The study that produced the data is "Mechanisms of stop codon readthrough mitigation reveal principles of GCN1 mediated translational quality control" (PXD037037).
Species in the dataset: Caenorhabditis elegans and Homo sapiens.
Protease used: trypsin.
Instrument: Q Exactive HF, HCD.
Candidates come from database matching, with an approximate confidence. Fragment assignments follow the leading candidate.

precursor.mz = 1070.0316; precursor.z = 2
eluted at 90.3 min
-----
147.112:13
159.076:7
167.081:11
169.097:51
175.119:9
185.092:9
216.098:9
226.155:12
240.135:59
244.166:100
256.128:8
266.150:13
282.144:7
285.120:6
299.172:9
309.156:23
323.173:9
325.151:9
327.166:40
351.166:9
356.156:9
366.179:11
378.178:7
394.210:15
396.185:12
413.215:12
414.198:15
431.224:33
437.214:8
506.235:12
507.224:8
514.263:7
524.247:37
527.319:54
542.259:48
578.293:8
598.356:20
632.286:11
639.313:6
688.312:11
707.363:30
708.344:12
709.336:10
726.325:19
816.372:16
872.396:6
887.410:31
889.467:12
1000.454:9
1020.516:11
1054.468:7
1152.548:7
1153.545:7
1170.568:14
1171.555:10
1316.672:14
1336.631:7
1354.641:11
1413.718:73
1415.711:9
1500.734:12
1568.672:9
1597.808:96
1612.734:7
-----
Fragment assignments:
- 147.112: y1 +K
- 244.166: y2 +P
- 527.319: y5 +PSV
- 598.356: y6 +A
- 1020.516: y9 +MYQ
- 1316.672: y12 +PAQ
- 1413.718: y13 +P
- 707.363: y13 2+
- 1597.808: y15 +PS
- 169.097: b2 +PA
- 240.135: b3 +A
- 327.166: b4 +S
- 414.198: b5 +S
- 542.259: b6 +Q
- 639.313: b7 +P
- 1612.734: b16
- 226.155: y2-H2O
- 309.156: b4-H2O
- 396.185: b5-H2O
- 524.247: b6-H2O
- 299.172: a4
- 514.263: a6
- 159.076: internal AS
- 167.081: internal PS-H2O
- 185.092: internal PS
- 216.098: internal SQ
- 256.128: internal APS
- 266.150: internal PPA
- 282.144: internal PSP
- 394.210: internal PPAQ
- 578.293: internal PSPPAQ
- 688.312: internal PPAQMY
Best match: PAASSQPSPPAQMYQAPSVPK [99%]
PTMs: none | Explained intensity: 70% | Bond coverage: 13 of 20 | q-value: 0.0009 | Residues the ladder does not order: P1-A2, P10-Q12, M13-Q15, P17-V19